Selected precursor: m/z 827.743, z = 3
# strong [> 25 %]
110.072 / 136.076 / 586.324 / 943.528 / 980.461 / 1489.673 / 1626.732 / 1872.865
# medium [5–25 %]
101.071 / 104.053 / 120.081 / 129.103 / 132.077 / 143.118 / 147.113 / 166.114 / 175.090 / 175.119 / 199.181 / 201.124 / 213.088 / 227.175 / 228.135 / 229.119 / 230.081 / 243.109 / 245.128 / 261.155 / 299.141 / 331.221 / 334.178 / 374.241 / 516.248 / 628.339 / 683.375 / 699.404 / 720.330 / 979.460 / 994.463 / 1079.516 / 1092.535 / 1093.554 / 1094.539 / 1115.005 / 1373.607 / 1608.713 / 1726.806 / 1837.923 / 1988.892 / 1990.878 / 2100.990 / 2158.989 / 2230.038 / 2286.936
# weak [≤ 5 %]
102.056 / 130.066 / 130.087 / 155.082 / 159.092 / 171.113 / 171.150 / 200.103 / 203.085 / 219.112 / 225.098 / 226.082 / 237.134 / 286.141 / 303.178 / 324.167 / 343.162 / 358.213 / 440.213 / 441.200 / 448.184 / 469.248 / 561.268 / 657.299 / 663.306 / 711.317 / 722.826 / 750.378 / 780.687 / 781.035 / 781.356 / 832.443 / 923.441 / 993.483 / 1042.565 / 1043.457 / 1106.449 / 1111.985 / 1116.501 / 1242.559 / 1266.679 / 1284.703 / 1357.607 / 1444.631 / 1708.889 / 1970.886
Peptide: LGYYM(ox)ENASAVSHVPFLPDINK, probability 0.99
Mods: oxidation on M5; Elemental formula: C113H169N27O34S; Calculated mass: 2480.2046 Da; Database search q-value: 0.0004; Precursor neutral mass: 2480.207 Da
Fragment matches: 147.11 y1, 261.16 y2, 374.24 y3, 586.32 y5, 699.40 y6, 943.53 y8, 1266.68 y11, 683.38 y12++, 1708.89 y16, 1837.92 y17, 171.11 b2, 334.18 b3, 720.33 b13++, 129.10 y1-H2O, 130.09 y1-NH3, 711.32 b13-H2O++, 143.12 a2, 324.17 VSH internal, 343.16 DIN internal, 358.21 PFL internal, 440.21 PDIN internal, 102.06 E immonium, 104.05 M immonium, 110.07 H immonium, 120.08 F immonium, 136.08 Y immonium

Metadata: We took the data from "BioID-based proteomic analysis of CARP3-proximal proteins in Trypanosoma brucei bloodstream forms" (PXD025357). Sample origin: Trypanosoma brucei. enzyme=trypsin. The instrument was Q Exactive. Peaks come from MaxQuant's processed lists, in which most multiply charged fragments are given as 1+.